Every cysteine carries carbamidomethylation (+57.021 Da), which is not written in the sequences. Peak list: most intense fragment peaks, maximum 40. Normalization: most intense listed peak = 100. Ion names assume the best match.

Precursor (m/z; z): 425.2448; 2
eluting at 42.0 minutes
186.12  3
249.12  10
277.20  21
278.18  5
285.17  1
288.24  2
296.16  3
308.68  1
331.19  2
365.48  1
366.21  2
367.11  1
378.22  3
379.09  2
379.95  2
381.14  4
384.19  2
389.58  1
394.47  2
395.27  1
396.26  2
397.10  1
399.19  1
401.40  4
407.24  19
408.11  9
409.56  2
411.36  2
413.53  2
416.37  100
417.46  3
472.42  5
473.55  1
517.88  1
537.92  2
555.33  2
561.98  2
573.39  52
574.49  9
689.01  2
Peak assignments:
  288.24 y2 +IR
  401.40 y3 +L
  472.42 y4 +A
  573.39 y5 +T
  277.20 b2 +FE
  378.22 b3 +T
  555.33 y5-H2O
  249.12 a2
  416.37 prec-H2O++
  473.55 y4 13C
  574.49 y5 13C
Best match: FETALIR - weak; alternatively FETALLR - weak
The sequence fits with Ile and with Leu.

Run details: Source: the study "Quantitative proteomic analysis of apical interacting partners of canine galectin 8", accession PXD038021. Source organism: Canis lupus familiaris. Sample conditions: treatment: GST-galectin 8 pull-down; extract: apical biotinylation and two-step affinity purification. Protein digestion was performed with trypsin. Note that the data were acquired on LTQ Orbitrap Elite with CID fragmentation. Low-resolution MS/MS; allow 0.5 m/z on fragment masses.